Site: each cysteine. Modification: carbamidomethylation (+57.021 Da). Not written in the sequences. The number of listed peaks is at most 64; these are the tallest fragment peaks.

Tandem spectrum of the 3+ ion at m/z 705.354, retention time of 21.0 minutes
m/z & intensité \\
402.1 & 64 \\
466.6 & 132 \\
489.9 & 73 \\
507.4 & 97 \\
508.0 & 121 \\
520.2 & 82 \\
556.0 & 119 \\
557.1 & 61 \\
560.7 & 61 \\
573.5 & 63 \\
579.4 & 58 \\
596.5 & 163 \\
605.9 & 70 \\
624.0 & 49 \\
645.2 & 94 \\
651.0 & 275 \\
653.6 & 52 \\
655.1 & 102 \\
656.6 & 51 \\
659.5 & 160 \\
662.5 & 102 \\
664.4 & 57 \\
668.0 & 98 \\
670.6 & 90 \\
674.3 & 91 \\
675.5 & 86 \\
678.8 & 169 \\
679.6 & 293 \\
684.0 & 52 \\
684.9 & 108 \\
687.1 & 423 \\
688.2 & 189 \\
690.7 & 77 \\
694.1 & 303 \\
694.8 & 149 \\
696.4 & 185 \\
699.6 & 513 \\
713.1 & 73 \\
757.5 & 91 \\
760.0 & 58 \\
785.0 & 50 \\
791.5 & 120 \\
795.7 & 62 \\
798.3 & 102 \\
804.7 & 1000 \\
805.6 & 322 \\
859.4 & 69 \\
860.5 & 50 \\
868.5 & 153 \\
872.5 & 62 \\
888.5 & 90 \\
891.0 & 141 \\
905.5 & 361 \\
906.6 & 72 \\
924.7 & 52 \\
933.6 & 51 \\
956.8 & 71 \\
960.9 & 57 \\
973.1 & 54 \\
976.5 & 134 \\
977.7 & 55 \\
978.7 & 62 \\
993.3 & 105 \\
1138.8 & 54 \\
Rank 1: YSQKPTYGNVANSMNVRGK
Probability: 0.90
Elemental formula: C90H144N28O29S
Monoisotopic mass: 2113.0375 Da
Matched intensity: 36%
Observed mass: 2113.040 Da
Fragment annotation: 573.5 -> y(5), 791.5 -> y(7), 905.5 -> y(8), 976.5 -> y(9), 624.0 -> y(12)++, 804.7 -> y(15)++, 507.4 -> b(4), 520.2 -> b(9)++, 662.5 -> b(12)++, 888.5 -> y(8)-NH3, 596.5 -> b(11)-H2O++, 868.5 -> b(7) or y(16)++, 699.6 -> precursor-H2O+++, 906.6 -> y(8) isotope, 977.7 -> y(9) isotope

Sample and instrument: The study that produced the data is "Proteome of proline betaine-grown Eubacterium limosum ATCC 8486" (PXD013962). The biological source of the sample is Eubacterium limosum. Sample details: strain: ATCC 8486; material: cells; medium: defined medium with 50 mM proline betaine; treatment: growth substrate proline betaine. Proteins were cut into peptides with trypsin. Instrument for these spectra: Orbitrap Fusion. Expect fragment mass errors of up to 0.5 m/z.